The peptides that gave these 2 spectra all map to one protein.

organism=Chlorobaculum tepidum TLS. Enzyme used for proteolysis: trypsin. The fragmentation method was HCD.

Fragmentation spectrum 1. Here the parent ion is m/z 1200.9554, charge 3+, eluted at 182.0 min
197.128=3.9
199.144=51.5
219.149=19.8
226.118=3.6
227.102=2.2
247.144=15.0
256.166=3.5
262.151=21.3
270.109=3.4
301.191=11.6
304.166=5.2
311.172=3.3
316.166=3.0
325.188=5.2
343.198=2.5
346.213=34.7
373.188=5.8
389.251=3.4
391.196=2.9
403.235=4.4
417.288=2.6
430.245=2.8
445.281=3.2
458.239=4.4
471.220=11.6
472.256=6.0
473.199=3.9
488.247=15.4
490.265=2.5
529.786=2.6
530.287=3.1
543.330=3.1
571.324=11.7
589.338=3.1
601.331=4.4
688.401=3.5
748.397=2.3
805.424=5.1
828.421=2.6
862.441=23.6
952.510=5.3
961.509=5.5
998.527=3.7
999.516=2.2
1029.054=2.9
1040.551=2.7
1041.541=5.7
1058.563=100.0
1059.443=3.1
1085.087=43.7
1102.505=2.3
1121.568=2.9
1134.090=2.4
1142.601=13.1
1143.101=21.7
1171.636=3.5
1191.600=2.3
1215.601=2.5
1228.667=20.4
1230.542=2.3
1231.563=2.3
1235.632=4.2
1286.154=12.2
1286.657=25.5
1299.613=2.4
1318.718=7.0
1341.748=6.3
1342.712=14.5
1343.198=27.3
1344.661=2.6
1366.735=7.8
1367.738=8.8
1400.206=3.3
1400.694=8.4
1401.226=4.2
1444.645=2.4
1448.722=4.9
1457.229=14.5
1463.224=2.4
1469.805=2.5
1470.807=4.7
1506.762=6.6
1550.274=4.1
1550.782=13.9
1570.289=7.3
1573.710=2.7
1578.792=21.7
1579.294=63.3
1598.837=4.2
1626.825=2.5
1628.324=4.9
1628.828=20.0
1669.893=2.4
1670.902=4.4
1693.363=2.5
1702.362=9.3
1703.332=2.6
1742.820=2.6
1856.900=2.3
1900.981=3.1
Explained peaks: y10+ (1058.563); y30++ 13C (1579.294); b2+ (199.144); y20++ (1085.087); b3+ (346.213); y24++ 13C (1286.657); y8+ (862.441); y21++ 13C (1143.101); y30++ (1578.792); y2+ (262.151); y12+ (1228.667); internal VF-CO (219.149); y4+ (488.247); internal VF (247.144); y27++ (1457.229); y25++ (1342.712); y29++ 13C (1550.782); y21++ (1142.601); y24++ (1286.154); b6-H2O+ (571.324); y4-NH3+ (471.220); y30-NH3++ (1570.289); y28++ (1506.762); y13+ (1341.748); y9-H2O++ (472.256); y3-H2O+ (373.188); y10-NH3+ (1041.541); y9+ (961.509); internal FVG (304.166); y7+ (805.424); y31++ (1628.324); y27-NH3++ (1448.722); y5+ (601.331); y16+ 13C (1670.902); internal VFVG (403.235); internal RTEA (458.239); y15+ (1598.837); y23++ (1235.632); y29++ (1550.274); internal PV (197.128); b7+ (688.401); y11+ (1171.636); y26++ (1400.206); internal PVGG (311.172); b4+ (445.281); b6+ (589.338); y10++ 13C (530.287); y3+ (391.196); y10-H2O+ (1040.551); a4+ (417.288); y10++ (529.786); y14+ (1469.805); y32-NH3++ (1693.363); internal VGSV (343.198); b23++ (1215.601); y16+ (1669.893); y21-NH3++ (1134.090); y22-NH3++ (1191.600); y6+ (748.397); internal PE (227.102)
Assignment: VVFVGSVNDITADDLRTEAEQLGIPVGGFLPESR
Probability: 99%

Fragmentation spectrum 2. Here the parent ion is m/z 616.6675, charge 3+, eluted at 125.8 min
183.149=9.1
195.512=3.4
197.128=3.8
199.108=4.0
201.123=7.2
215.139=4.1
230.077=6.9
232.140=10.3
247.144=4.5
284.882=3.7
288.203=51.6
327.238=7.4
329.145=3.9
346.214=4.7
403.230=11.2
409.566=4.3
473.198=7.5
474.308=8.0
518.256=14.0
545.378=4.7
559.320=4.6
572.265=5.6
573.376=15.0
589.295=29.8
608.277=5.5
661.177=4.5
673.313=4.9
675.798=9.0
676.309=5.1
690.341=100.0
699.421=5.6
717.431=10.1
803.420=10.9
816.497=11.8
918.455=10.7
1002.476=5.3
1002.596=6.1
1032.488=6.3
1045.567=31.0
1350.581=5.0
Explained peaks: y6+ (690.341); y2+ (288.203); b10+ (1045.567); y5+ (589.295); b5+ (573.376); y4+ (518.256); b8+ (816.497); y3+ (403.230); y7+ (803.420); y8+ (918.455); b7+ (717.431); b4+ (474.308); b3+ (327.238); internal ND (230.077); y9+ (1032.488); y5-NH3+ (572.265); b7-H2O+ (699.421); y6-NH3+ (673.313); a5+ (545.378); internal VVF (346.214); internal VF (247.144); internal IT (215.139); internal VND (329.145); internal IT-H2O (197.128)
Assignment: KVVFVGSVNDITADDLR
Probability: 99%

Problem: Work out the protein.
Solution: Light-independent protochlorophyllide reductase subunit N (bchN, Q9F716).

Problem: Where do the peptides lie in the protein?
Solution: KVVFVGSVNDITADDLR (161-177), VVFVGSVNDITADDLRTEAEQLGIPVGGFLPESR (162-195).

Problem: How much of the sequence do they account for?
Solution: Sequence coverage is 8% (35 of 419 residues).